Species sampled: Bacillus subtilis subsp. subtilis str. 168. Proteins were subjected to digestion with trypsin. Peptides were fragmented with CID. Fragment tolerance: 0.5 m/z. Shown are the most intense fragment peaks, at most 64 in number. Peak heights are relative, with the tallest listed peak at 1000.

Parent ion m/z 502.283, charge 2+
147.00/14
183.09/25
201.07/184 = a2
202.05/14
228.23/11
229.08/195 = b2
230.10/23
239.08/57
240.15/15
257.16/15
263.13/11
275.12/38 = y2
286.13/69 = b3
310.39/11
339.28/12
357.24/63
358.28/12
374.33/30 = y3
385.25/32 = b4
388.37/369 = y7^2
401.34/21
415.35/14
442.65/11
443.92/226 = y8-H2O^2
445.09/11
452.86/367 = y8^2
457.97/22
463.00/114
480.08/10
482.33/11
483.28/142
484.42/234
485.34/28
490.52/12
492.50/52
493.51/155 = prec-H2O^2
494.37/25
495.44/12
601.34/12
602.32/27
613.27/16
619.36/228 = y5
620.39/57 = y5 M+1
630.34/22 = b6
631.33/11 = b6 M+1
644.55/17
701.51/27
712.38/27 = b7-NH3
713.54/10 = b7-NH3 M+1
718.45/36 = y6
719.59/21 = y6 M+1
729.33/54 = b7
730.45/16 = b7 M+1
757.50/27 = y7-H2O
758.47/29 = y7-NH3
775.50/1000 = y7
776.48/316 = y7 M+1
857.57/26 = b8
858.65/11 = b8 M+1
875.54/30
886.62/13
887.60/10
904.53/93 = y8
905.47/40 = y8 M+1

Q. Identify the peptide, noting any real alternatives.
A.
- VEGVNMVKK (prob. 99%)

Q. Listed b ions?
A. b2, b3, b4, b6, b7 and b8.